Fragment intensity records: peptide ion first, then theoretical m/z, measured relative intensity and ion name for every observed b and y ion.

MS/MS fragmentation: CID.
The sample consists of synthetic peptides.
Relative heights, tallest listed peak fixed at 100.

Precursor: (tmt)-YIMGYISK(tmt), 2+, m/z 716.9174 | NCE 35
376.2757; 20.0 y1 | 393.2336; 73.0 b1 | 463.3078; 54.0 y2 | 464.2622; 9.0 y6++ | 506.3176; 66.0 b2 | 576.3918; 41.0 y3
637.3581; 59.0 b3 | 694.3796; 43.0 b4 | 739.4551; 23.0 y4 | 796.4766; 86.0 y5 | 857.4429; 47.0 b5 | 927.5171; 100.0 y6
970.5269; 35.0 b6 | 1040.6012; 65.0 y7 | 1057.5590; 16.0 b7

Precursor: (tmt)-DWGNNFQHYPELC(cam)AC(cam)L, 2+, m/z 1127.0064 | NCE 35
345.1971; 7.0 b1 | 523.2003; 4.0 y4 | 531.2765; 2.0 b2 | 588.2979; 4.0 b3 | 614.7885; 16.0 b8++ | 636.2844; 4.0 y5
696.3201; 17.0 b9++ | 702.3409; 4.0 b4 | 719.3181; 1.0 y11++ | 744.8466; 2.0 b10++ | 765.3270; 1.0 y6 | 809.3678; 16.0 b11++
816.3838; 10.0 b5 | 833.3610; 1.0 y13++ | 861.8718; 1.0 y14++ | 862.3798; 60.0 y7 | 865.9099; 19.0 b12++ | 945.9252; 24.0 b13++
954.9114; 3.0 y15++ | 963.4522; 14.0 b6 | 981.4437; 12.0 b14++ | 1025.4431; 29.0 y8 | 1061.4591; 30.0 b15++ | 1091.5107; 38.0 b7
1162.5020; 14.0 y9 | 1228.5697; 59.0 b8 | 1290.5605; 1.0 y10 | 1391.6331; 100.0 b9 | 1437.6290; 2.0 y11 | 1551.6719; 2.0 y12
1617.7284; 5.0 b11 | 1665.7148; 1.0 y13 | 1722.7363; 2.0 y14 | 1730.8124; 4.0 b12 | 1908.8156; 6.0 y15

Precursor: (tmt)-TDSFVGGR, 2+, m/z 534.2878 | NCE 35
175.1190; 10.0 y1 | 232.1404; 1.0 y2 | 289.1619; 4.0 y3 | 331.2179; 7.0 b1 | 388.2303; 5.0 y4 | 446.2448; 100.0 b2
622.3307; 99.0 y6 | 680.3453; 26.0 b4 | 737.3577; 13.0 y7 | 779.4137; 41.0 b5 | 836.4351; 14.0 b6 | 893.4566; 21.0 b7

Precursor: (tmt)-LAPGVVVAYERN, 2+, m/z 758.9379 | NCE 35
289.1619; 1.0 y2 | 343.2543; 34.4 b1 | 414.2914; 44.8 b2 | 511.3441; 1.0 b3 | 568.3656; 5.2 b4 | 587.8144; 2.1 y11++
652.3049; 9.4 y5 | 667.4340; 19.8 b5 | 751.3734; 6.2 y6 | 766.5024; 9.4 b6 | 850.4418; 11.5 y7 | 949.5101; 2.1 y8
1006.5316; 4.2 y9 | 1103.5844; 100.0 y10 | 1174.6215; 38.5 y11

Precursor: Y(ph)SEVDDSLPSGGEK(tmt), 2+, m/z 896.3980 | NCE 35
331.0690; 3.0 b2 | 376.2757; 6.0 y1 | 458.7687; 1.0 y7++ | 460.1116; 2.0 b3 | 505.3183; 2.0 y2 | 559.1800; 5.0 b4
562.3398; 2.0 y3 | 619.3613; 3.0 y4 | 666.8459; 3.0 y11++ | 674.2069; 3.0 b5 | 706.3933; 3.0 y5 | 731.3671; 3.0 y12++
774.8832; 4.0 y13++ | 789.2339; 7.0 b6 | 803.4460; 100.0 y6 | 876.2659; 10.0 b7 | 916.5301; 7.0 y7 | 989.3500; 32.0 b8
1003.5621; 6.0 y8 | 1086.4027; 1.0 b9 | 1118.5891; 5.0 y9 | 1173.4347; 2.0 b10 | 1230.4562; 2.0 b11 | 1233.6160; 7.0 y10
1332.6844; 2.0 y11 | 1416.5203; 4.0 b13

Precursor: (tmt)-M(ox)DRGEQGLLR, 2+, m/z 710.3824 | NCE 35
288.2030; 3.8 y2 | 377.2056; 1.9 b1 | 401.2871; 3.8 y3 | 458.3085; 5.8 y4 | 464.7698; 48.1 y8++ | 492.2325; 40.4 b2
522.2833; 11.5 y9++ | 566.7845; 5.8 b8++ | 586.3671; 84.6 y5 | 623.3266; 23.1 b9++ | 648.3337; 100.0 b3 | 715.4097; 1.9 y6
772.4312; 38.5 y7 | 834.3977; 44.2 b5 | 928.5323; 75.0 y8 | 962.4563; 3.8 b6 | 1043.5592; 3.8 y9 | 1132.5618; 7.7 b8
1245.6459; 30.8 b9

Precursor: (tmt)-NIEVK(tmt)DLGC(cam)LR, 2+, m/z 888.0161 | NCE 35
344.2131; 6.0 b1 | 448.2337; 1.0 y3 | 457.2972; 5.0 b2 | 505.2551; 4.0 y4 | 579.3502; 10.0 b6++ | 586.3398; 13.0 b3
595.3499; 5.0 y8++ | 618.3392; 100.0 y5 | 635.8922; 2.0 b7++ | 664.4030; 2.0 b8++ | 685.4082; 4.0 b4 | 716.4132; 4.0 y10++
733.3661; 7.0 y6 | 744.4183; 6.0 b9++ | 800.9603; 9.0 b10++ | 1042.6661; 5.0 b5 | 1090.6240; 5.0 y7 | 1157.6930; 86.0 b6
1189.6925; 9.0 y8 | 1270.7771; 3.0 b7 | 1318.7350; 8.0 y9 | 1327.7986; 1.0 b8 | 1431.8191; 4.0 y10 | 1487.8292; 1.0 b9
1600.9133; 6.0 b10

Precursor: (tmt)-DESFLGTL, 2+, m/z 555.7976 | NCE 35
233.1496; 18.2 y2 | 290.1711; 27.3 y3 | 403.2551; 36.4 y4 | 474.2397; 13.6 b2 | 708.3402; 77.3 b4 | 821.4243; 100.0 b5
878.4457; 59.1 b6 | 979.4934; 13.6 b7

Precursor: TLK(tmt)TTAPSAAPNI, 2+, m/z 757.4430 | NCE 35
246.1448; 2.0 y2 | 343.1976; 54.0 y3 | 414.2347; 10.0 y4 | 485.2718; 2.0 y5 | 550.8293; 2.0 b9++ | 572.3969; 5.0 b3
586.3478; 7.0 b10++ | 634.8742; 5.0 b11++ | 650.3771; 1.0 y11++ | 669.3566; 41.0 y7 | 673.4446; 3.0 b4 | 691.8957; 15.0 b12++
740.3937; 17.0 y8 | 774.4922; 4.0 b5 | 841.4414; 1.0 y9 | 845.5294; 51.0 b6 | 942.5822; 3.0 b7 | 1029.6141; 4.0 b8
1100.6512; 18.0 b9 | 1171.6884; 100.0 b10

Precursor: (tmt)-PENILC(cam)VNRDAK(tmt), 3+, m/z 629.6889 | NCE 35
359.7241; 3.2 y4++ | 376.2757; 24.2 y1 | 416.7455; 4.8 y5++ | 447.3128; 74.2 y2 | 456.2656; 29.0 b2 | 466.2798; 6.5 y6++
546.2951; 9.7 y7++ | 562.3398; 38.7 y3 | 570.3085; 29.0 b3 | 602.8371; 37.1 y8++ | 659.3792; 9.7 y9++ | 663.3635; 25.8 b9++
683.3926; 41.9 b4 | 716.4006; 75.8 y10++ | 718.4409; 3.2 y4 | 720.8770; 100.0 b10++ | 756.3955; 16.1 b11++ | 780.9219; 8.1 y11++
796.4766; 33.9 b5 | 832.4838; 3.2 y5 | 956.5073; 19.4 b6 | 1055.5757; 6.5 b7 | 1091.5829; 1.6 y7 | 1169.6187; 3.2 b8
1440.7467; 1.6 b10

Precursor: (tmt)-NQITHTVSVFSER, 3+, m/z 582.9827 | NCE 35
175.1190; 6.0 y1 | 304.1616; 3.0 y2 | 344.2131; 7.0 b1 | 391.1936; 8.0 y3 | 412.2191; 44.0 y7++ | 462.7429; 93.0 y8++
472.2717; 21.0 b2 | 512.2928; 30.0 b7++ | 531.2723; 26.0 y9++ | 538.2620; 36.0 y4 | 555.8089; 28.0 b8++ | 585.3558; 3.0 b3
605.3431; 5.0 b9++ | 637.3304; 25.0 y5 | 638.3383; 8.0 y11++ | 678.8773; 6.0 b10++ | 686.4034; 46.0 b4 | 702.3675; 5.0 y12++
722.3933; 4.0 b11++ | 724.3624; 100.0 y6 | 786.9146; 10.0 b12++ | 823.4308; 2.0 y7 | 823.4623; 58.0 b5 | 924.5101; 49.0 b6
1061.5375; 7.0 y9 | 1162.5851; 1.0 y10

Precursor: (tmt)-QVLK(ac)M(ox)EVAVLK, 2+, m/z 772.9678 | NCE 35
359.2653; 8.0 y3 | 430.3024; 7.0 y4 | 444.2647; 3.0 b5++ | 457.2972; 5.0 b2 | 488.2808; 2.0 y8++ | 508.7860; 1.0 b6++
529.3708; 58.0 y5 | 544.8228; 2.0 y9++ | 558.3203; 100.0 b7++ | 570.3813; 3.0 b3 | 593.8388; 8.0 b8++ | 594.3571; 6.0 y10++
643.3730; 3.0 b9++ | 658.4134; 49.0 y6 | 699.9150; 6.0 b10++ | 740.4868; 61.0 b4 | 805.4488; 1.0 y7 | 887.5222; 31.0 b5
975.5543; 2.0 y8 | 1016.5648; 32.0 b6 | 1088.6384; 3.0 y9 | 1115.6332; 15.0 b7 | 1186.6703; 34.0 b8 | 1187.7068; 13.0 y10
1398.8228; 1.0 b10

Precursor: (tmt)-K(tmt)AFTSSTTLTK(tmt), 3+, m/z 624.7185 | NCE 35
294.2177; 6.0 b1++ | 329.7362; 10.0 b2++ | 376.2757; 32.0 y1 | 403.2704; 30.0 b3++ | 440.2711; 15.0 y6++ | 453.7943; 25.0 b4++
477.3234; 100.0 y2 | 483.7871; 13.0 y7++ | 497.3103; 40.0 b5++ | 540.8263; 39.0 b6++ | 587.4281; 7.0 b1 | 590.4075; 58.0 y3
591.3502; 85.0 b7++ | 607.8452; 3.0 y9++ | 641.8740; 74.0 b8++ | 643.3637; 9.0 y10++ | 658.4652; 4.0 b2 | 691.4551; 47.0 y4
698.4160; 55.0 b9++ | 748.9399; 35.0 b10++ | 792.5028; 23.0 y5 | 805.5336; 5.0 b3 | 879.5349; 15.0 y6 | 906.5813; 4.0 b4
966.5669; 16.0 y7 | 993.6133; 3.0 b5 | 1067.6146; 10.0 y8 | 1080.6454; 3.0 b6 | 1181.6930; 2.0 b7 | 1214.6830; 3.0 y9
1282.7407; 2.0 b8 | 1285.7201; 3.0 y10 | 1395.8248; 1.0 b9 | 1496.8724; 1.0 b10